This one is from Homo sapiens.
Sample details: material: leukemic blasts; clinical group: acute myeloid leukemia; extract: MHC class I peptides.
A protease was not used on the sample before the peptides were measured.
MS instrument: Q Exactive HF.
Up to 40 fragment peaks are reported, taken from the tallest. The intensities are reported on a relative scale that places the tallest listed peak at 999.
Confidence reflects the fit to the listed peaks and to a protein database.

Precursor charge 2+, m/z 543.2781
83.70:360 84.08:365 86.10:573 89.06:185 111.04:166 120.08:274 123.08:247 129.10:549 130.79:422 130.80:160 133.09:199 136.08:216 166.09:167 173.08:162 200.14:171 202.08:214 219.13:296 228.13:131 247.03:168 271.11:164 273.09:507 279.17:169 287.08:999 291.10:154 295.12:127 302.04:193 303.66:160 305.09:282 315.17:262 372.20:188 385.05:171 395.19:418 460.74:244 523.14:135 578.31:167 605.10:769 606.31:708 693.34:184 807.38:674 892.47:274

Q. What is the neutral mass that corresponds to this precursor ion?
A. 1084.542 Da [(m/z − 1.00728) × 2].

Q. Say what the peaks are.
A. 86.10 = imm. L/I; 120.08 = imm. F; 166.09 = y(1); 279.17 = y(2); 303.66 = b(5)^2; 315.17 = internal-SNL; 372.20 = b(3); 395.19 = b(7)-H2O^2; 460.74 = b(8)^2; 578.31 = a(5); 606.31 = b(5); 693.34 = b(6); 807.38 = b(7)

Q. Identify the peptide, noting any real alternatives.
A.
1) RQSPHSNLF [99%]